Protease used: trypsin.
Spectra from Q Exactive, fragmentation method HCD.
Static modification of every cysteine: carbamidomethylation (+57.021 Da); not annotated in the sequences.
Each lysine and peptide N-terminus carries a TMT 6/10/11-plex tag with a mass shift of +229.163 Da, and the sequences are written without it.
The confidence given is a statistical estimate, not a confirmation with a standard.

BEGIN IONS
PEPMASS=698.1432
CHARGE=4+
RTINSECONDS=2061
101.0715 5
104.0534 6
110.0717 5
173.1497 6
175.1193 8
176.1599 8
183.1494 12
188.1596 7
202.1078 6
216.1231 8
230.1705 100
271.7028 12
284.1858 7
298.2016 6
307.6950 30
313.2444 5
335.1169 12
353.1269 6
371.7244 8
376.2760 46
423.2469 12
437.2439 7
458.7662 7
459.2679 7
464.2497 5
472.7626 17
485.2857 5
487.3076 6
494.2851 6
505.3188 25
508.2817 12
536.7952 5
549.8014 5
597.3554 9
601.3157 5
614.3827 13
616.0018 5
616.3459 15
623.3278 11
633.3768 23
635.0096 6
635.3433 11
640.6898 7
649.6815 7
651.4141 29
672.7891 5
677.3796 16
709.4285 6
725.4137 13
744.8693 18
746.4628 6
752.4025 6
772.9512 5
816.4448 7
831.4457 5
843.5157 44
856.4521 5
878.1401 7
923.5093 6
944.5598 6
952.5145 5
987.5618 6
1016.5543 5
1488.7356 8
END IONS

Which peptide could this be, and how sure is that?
{"IRDQMAATEQDKTPLQQ[Deamidated]K": 0.99}

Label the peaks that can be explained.
376.2760 [y1]; 505.3188 [y2]; 633.3768 [y3]; 746.4628 [y4]; 843.5157 [y5]; 944.5598 [y6]; 651.4141 [y7^2]; 772.9512 [y9^2]; 816.4448 [y17^3]; 614.3827 [b3]; 307.6950 [b3^2]; 371.7244 [b4^2]; 437.2439 [b5^2]; 472.7626 [b6^2]; 508.2817 [b7^2]; 623.3278 [b9^2]; 1488.7356 [b11]; 744.8693 [b11^2]; 616.0018 [b12^3]; 649.6815 [b13^3]; 487.3076 [y2-H2O]; 616.3459 [y3-NH3]; 597.3554 [b3-NH3]; 725.4137 [b4-NH3]; 856.4521 [b5-NH3]; 464.2497 [b6-NH3^2]; 549.8014 [b8-H2O^2]; 101.0715 [imm. Q]; 104.0534 [imm. M]; 230.1705 [tag ion]